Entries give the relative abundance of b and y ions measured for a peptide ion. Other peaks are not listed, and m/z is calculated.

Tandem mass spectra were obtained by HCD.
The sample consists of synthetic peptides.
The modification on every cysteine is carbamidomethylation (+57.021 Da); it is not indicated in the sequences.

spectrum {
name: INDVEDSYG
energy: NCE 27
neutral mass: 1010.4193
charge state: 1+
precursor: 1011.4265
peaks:
228.134[17%] b2
239.103[5%] y2
326.135[7%] y3
343.161[100%] b3
441.162[10%] y4
442.230[33%] b4
570.204[16%] y5
571.272[25%] b5
669.273[7%] y6
686.299[23%] b6
773.331[24%] b7
936.395[14%] b8
}

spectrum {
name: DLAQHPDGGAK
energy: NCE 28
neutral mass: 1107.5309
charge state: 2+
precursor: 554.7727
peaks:
147.113[12%] y1
218.150[3%] y2
229.118[44%] b2
275.171[2%] y3
300.155[24%] b3
332.193[36%] y4
341.169[9%] y7 2+
405.199[11%] y8 2+
428.214[8%] b4
440.717[62%] y9 2+
447.220[8%] y5
497.259[30%] y10 2+
544.273[100%] y6
565.273[33%] b5
662.326[2%] b6
681.331[65%] y7
777.353[17%] b7
809.390[16%] y8
834.374[2%] b8
880.427[33%] y9
891.396[5%] b9
962.433[16%] b10
}

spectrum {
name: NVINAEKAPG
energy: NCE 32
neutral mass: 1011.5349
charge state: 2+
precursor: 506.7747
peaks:
173.092[87%] y2
214.119[100%] b2
244.129[11%] y3
327.203[24%] b3
372.224[16%] y4
400.219[29%] y8 2+
441.246[2%] b4
501.267[8%] y5
512.283[5%] b5
572.304[14%] y6
641.325[3%] b6
686.347[27%] y7
799.431[24%] y8
840.457[19%] b8
}

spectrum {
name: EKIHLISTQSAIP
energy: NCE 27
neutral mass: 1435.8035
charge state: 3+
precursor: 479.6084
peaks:
116.071[100%] y1
229.155[5%] y2
508.288[4%] b4
525.801[9%] b9 2+
569.317[21%] b10 2+
604.835[28%] b11 2+
621.372[2%] b5
661.377[6%] b12 2+
734.456[5%] b6
1050.594[2%] b9
1208.663[8%] b11
}